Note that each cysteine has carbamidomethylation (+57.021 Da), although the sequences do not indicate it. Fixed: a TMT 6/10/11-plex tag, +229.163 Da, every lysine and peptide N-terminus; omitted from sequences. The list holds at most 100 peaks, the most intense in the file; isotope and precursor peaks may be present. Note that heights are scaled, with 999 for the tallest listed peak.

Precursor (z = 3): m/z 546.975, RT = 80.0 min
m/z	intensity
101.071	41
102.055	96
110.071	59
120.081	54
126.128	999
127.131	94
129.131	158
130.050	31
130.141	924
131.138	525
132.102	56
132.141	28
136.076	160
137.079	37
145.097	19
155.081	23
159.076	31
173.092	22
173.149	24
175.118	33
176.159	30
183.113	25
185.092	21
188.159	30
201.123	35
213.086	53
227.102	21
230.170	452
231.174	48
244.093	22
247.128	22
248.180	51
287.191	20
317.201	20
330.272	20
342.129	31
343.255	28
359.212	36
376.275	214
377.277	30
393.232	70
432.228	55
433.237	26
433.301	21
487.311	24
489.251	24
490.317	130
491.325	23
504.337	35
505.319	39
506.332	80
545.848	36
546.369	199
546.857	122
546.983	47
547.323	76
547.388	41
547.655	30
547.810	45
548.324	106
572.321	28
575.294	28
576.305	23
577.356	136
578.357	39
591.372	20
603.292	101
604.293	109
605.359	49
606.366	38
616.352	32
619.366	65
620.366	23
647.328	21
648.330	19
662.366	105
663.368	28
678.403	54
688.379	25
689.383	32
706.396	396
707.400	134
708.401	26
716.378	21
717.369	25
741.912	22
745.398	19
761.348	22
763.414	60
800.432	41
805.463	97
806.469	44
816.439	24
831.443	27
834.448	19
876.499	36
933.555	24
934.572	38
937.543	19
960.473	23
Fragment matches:
- y1 +K, 376.28
- y2 +N, 490.32
- y4 +GD, 662.37
- y5 +T, 763.41
- y6 +A, 834.45
- b1 +Y, 393.23
- b3 +LA, 577.36
- b4 +E, 706.40
- b5 +V, 805.46
- b6 +A, 876.50
- y5-H2O, 745.40
- y6-H2O, 816.44
- b4-H2O, 688.38
- a4, 678.40
- Imm-E, 102.06
- Imm-Y, 136.08
- intact tag, 230.17
- reporter ion, 126.13
- reporter ion, 127.13
- reporter ion, 129.13
- reporter ion, 130.14
- reporter ion, 131.14
- reporter ion isotope, 132.14
- Imm-Y isotope, 137.08
- intact tag isotope, 231.17
- y1 isotope, 377.28
- y2 isotope, 491.33
- b3 isotope, 578.36
- y4 isotope, 663.37
- b4 isotope, 707.40
- b4 2nd isotope, 708.40
- b5 isotope, 806.47
Top candidate: YLAEVATGDNK
Posterior probability: 99%
Runners-up: none found
PTMs: only the fixed ones; Formula: C67[13C]8H121N15[15N]2O23; Intensity explained: 66%

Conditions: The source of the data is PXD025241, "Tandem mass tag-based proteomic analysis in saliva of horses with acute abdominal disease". The biological material was derived from Equus caballus. Experimental condition: material: saliva; mixed conditions: acute abdominal disease and healthy horses with pooled internal standard. Digestion protease: trypsin. Acquired on Q Exactive Plus.